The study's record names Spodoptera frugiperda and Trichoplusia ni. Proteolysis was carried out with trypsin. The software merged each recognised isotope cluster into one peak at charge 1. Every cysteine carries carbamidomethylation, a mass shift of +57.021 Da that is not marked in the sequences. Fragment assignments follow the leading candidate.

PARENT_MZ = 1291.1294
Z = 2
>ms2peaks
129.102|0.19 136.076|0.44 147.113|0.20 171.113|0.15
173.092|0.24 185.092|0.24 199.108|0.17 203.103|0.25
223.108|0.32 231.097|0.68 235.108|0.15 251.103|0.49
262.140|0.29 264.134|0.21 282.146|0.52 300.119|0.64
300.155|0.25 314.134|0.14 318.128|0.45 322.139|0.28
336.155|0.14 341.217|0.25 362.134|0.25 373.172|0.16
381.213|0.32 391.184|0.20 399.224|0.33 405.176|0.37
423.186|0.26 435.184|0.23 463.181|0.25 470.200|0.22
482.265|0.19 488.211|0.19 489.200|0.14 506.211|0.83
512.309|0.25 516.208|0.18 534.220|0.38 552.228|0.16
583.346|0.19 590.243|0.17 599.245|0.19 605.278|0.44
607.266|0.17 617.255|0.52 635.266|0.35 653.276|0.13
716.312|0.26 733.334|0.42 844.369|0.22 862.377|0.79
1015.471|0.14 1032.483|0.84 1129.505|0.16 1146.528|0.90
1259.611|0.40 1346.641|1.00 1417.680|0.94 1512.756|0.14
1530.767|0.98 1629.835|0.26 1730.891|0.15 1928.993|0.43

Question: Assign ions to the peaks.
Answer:
ion	m/z
y1	147.113
y2	262.140
y3	391.184
y4	506.211
y5	605.278
y6	733.334
y7	862.377
y9	1032.483
y10	1146.528
y11	1259.611
y12	1346.641
y13	1417.680
y14	1530.767
y15	1629.835
y16	1730.891
y18	1928.993
b2	231.097
b3	318.128
b5	552.228
b6	653.276
y1-H2O	129.102
y3-H2O	373.172
y6-NH3	716.312
y7-H2O	844.369
y10-NH3	1129.505
y14-H2O	1512.756
b3-H2O	300.119
b4-H2O	463.181
b5-H2O	534.220
b6-H2O	635.266
a2	203.103
int GI	171.113
int AT	173.092
int TP	199.108
int SY-CO	223.108
int YA	235.108
int SY	251.103
int TPT-H2O	282.146
int TPT	300.155
int SYA	322.139
int YAT	336.155
int PTTV	399.224
int SYAT	423.186
int PTTVL	512.309
int PTTVLA	583.346
Imm-Y	136.076

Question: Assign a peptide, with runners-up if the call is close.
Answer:
  TESYATPTTVLASINGIEQVDEDK, probability 99%

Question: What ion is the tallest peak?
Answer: Identity of m/z 1346.641: y12 - the last 12 residues (SINGIEQVDEDK), charge 1+.

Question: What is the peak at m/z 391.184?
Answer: m/z 391.184 = y3; the last 3 residues (EDK), charge 1+.

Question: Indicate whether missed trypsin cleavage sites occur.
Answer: Zero.

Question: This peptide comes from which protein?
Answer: SFRICE_000471 (SFRICE_000471, A0A2H1V5H0, Spodoptera frugiperda), residues 142 to 165.